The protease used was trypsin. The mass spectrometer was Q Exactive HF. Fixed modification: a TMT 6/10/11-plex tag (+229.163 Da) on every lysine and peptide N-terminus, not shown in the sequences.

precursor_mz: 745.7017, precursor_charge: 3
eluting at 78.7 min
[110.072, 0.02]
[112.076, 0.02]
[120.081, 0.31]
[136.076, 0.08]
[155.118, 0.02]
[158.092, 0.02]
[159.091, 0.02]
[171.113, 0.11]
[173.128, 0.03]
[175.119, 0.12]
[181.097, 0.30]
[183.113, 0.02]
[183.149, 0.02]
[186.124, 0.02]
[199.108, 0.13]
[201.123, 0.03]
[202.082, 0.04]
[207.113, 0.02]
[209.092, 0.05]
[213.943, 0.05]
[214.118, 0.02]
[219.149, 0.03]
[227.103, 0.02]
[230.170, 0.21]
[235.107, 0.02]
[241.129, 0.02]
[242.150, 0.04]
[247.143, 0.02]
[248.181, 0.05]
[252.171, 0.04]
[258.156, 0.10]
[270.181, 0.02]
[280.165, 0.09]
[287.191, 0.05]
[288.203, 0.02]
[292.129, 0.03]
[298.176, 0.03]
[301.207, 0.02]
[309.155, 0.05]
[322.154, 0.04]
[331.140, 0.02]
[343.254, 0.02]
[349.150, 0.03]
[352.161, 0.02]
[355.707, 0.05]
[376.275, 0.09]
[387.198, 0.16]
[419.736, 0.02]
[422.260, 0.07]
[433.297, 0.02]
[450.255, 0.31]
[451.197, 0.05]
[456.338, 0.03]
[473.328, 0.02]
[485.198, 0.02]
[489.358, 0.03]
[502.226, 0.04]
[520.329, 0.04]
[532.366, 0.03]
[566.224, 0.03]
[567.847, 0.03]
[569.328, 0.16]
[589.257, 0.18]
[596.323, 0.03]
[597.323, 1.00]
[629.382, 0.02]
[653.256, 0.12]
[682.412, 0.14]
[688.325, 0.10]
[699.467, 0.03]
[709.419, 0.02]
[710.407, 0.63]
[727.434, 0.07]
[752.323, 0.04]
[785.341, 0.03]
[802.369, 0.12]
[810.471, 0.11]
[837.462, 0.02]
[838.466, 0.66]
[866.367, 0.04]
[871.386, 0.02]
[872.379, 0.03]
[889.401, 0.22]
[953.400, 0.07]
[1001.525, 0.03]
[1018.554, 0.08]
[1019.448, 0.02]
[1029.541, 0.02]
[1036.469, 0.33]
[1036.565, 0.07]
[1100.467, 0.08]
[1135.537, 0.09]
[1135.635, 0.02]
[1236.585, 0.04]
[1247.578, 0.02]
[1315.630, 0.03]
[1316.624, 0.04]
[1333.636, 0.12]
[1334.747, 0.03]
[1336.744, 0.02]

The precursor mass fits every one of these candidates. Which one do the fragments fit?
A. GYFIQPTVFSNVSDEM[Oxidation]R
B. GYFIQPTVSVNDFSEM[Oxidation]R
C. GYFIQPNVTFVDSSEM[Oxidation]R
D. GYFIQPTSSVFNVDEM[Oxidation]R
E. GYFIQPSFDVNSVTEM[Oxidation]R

Candidate A. Compare the matched b and y ions: 16 for A, 11 for B, 8 for C, 10 for D and 8 for E.

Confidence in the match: high
Peak identities: 175.119 -> y1, 322.154 -> y2, 451.197 -> y3, 566.224 -> y4, 653.256 -> y5, 752.323 -> y6, 866.367 -> y7, 953.400 -> y8, 1100.467 -> y9, 287.191 -> b1, 450.255 -> b2, 597.323 -> b3, 710.407 -> b4, 838.466 -> b5, 1036.565 -> b7, 1135.635 -> b8, 158.092 -> y1-NH3, 258.156 -> y2-CH4SO, 387.198 -> y3-CH4SO, 502.226 -> y4-CH4SO, 589.257 -> y5-CH4SO, 688.325 -> y6-CH4SO, 802.369 -> y7-CH4SO, 889.401 -> y8-CH4SO, 1036.469 -> y9-CH4SO, 1135.537 -> y10-CH4SO, 1236.585 -> y11-CH4SO, 1333.636 -> y12-CH4SO, 1018.554 -> b7-H2O, 422.260 -> a2, 569.328 -> a3, 682.412 -> a4, 810.471 -> a5, 171.113 -> int(PT-CO), 173.128 -> int(TV-CO), 181.097 -> int(PT-H2O), 183.113 -> int(TV-H2O), 186.124 -> int(NV-CO), 199.108 -> int(PT), 201.123 -> int(TV), 202.082 -> int(SN), 207.113 -> int(FS-CO), 214.118 -> int(NV), 219.149 -> int(VF-CO), 235.107 -> int(FS), 242.150 -> int(IQ), 247.143 -> int(VF), 280.165 -> int(PTV-H2O), 298.176 -> int(PTV), 331.140 -> int(FSN-H2O), 349.150 -> int(FSN), 120.081 -> immonium F, 136.076 -> immonium Y, 230.170 -> tag ion